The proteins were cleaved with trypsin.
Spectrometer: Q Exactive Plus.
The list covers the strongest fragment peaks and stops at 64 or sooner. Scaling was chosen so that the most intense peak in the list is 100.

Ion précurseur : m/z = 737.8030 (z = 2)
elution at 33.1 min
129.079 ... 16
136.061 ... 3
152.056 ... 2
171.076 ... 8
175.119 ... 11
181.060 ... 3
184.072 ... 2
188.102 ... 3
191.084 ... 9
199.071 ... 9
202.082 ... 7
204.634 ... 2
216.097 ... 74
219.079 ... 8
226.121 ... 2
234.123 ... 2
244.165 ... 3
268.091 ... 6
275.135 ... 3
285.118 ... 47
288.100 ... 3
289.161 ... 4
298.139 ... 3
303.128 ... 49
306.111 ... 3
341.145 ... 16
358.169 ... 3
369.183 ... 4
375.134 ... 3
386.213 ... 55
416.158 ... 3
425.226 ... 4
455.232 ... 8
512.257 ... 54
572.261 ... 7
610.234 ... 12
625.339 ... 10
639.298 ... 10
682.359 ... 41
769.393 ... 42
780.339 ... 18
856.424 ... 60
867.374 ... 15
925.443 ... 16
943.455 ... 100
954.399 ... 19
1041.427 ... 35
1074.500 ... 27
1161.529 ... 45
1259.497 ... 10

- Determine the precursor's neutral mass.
  Result 1473.591 Da; calc: (m/z − 1.00728) × 2.

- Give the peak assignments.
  [(175.119, "y1"), (184.072, "internal-NS-H2O"), (188.102, "a2"), (191.084, "internal-SM-CO"), (199.071, "b2-NH3"), (202.082, "internal-NS"), (216.097, "b2"), (219.079, "internal-SM"), (275.135, "a3"), (285.118, "b3-H2O"), (288.100, "internal-SMS-H2O"), (289.161, "y2"), (303.128, "b3"), (306.111, "internal-SMS"), (369.183, "y3-NH3"), (386.213, "y3"), (416.158, "b4-H2O"), (455.232, "y4-H3PO4"), (512.257, "y5-H3PO4"), (610.234, "y5"), (625.339, "y6-H3PO4"), (682.359, "y7-H3PO4"), (769.393, "y8-H3PO4"), (780.339, "y7"), (856.424, "y9-H3PO4"), (867.374, "y8"), (943.455, "y10-H3PO4"), (954.399, "y9"), (1041.427, "y10"), (1074.500, "y11-H3PO4"), (1161.529, "y12-H3PO4"), (1259.497, "y12")]

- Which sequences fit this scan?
  TNSMSSSGLGS(+79.97)PNR (0.99)